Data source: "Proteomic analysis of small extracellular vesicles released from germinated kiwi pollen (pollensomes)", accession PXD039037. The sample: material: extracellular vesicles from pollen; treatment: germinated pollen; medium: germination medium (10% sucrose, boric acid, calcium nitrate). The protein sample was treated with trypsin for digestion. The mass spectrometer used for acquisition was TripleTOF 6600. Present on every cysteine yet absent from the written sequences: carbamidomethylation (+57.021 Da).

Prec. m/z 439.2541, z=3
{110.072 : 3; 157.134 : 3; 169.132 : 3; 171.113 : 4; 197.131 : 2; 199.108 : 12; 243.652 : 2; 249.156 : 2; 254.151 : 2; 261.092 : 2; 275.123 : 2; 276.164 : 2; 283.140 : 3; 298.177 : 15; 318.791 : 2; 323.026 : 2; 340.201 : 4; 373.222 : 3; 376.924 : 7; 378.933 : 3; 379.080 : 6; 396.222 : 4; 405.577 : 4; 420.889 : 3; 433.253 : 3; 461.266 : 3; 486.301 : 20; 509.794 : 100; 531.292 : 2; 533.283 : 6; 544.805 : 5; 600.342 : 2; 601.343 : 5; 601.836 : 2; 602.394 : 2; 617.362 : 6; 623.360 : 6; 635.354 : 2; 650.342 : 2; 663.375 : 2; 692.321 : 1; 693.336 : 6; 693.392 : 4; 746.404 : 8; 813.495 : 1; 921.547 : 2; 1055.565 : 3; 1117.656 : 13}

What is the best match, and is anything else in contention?
TPVPGGAIHPLTR - 0.99

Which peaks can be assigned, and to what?
276.164  y2
486.301  y4
243.652  y4 2+
623.360  y5
461.266  y9 2+
509.794  y10 2+
1117.656  y11
373.222  y11 3+
199.108  b2
298.177  b3
693.392  b8
171.113  a2
433.253  precursor-H2O 3+
254.151  int(VPG)
283.140  int(PGGA)
396.222  int(PGGAI)
533.283  int(PGGAIH)
110.072  imm H